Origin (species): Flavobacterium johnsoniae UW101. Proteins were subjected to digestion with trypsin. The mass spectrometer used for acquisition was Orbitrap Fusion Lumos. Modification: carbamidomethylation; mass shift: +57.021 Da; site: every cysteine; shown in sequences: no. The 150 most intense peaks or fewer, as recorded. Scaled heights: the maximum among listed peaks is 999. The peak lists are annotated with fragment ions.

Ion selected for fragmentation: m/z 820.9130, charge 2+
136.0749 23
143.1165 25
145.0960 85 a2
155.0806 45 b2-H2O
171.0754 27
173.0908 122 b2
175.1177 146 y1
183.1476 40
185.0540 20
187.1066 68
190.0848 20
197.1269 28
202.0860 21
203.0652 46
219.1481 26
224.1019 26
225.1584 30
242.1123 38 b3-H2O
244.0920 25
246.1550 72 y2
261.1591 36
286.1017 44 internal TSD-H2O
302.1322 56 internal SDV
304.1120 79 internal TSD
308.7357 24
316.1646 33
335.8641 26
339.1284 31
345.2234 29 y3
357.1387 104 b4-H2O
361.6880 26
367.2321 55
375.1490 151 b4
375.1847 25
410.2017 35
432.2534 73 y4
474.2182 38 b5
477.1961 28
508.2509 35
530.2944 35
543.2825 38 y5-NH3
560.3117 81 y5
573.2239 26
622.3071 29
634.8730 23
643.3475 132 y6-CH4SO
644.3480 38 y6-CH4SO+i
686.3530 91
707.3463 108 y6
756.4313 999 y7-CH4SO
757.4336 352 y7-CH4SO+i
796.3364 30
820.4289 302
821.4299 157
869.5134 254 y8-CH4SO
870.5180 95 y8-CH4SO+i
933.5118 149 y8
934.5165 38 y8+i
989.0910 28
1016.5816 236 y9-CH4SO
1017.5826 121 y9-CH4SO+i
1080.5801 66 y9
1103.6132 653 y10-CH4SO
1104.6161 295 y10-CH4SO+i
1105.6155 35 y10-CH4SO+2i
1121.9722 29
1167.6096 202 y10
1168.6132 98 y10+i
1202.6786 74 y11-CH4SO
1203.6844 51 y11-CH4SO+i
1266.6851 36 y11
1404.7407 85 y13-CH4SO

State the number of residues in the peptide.
Peptide length = 15 residues.

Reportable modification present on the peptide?
Yes, namely oxidation on M10.

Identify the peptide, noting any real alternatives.
ATSDVSFLLM[+15.9949]QSVAR [0.99]

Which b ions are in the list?
b2, b4 and b5.

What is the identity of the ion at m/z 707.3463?
The ion y6 accounts for m/z 707.3463: the last 6 residues (MQSVAR), charge 1+.